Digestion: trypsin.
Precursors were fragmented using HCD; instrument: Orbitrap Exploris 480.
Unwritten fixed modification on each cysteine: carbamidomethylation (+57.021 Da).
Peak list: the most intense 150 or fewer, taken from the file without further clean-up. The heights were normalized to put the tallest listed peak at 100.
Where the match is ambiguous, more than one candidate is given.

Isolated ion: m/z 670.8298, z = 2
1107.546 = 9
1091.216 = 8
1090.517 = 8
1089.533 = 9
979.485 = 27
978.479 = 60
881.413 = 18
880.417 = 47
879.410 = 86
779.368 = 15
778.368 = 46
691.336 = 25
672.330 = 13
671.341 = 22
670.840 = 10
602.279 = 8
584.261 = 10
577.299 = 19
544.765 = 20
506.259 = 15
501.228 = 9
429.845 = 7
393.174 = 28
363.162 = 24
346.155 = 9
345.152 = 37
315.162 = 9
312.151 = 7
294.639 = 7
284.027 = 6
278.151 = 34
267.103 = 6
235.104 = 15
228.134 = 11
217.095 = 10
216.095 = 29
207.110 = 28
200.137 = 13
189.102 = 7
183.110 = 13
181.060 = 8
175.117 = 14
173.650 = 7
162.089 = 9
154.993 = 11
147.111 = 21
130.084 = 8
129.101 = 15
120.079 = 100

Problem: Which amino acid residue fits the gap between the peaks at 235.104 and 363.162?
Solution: Between the peaks lies a gap of 128.058, matching glutamine (Q), for which the residue mass is 128.059.

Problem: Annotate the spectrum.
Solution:
147.111  y1
278.151  y2
393.174  y3
506.259  y4
577.299  y5
691.336  y6
778.368  y7
879.410  y8
978.479  y9
235.104  b2
363.162  b3
129.101  y1-18
130.084  y1-17
544.765  y10-18(2+)
217.095  b2-18
345.152  b3-18
207.110  a2
200.137  int QV-28
216.095  int SQ
228.134  int QV
315.162  int SQV
120.079  imm(F)
346.155  b3-18 13C
779.368  y7 13C
880.417  y8 13C
881.413  y8 13C2
979.485  y9 13C

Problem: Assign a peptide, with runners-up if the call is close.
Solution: FSQVTSNALDMK 99%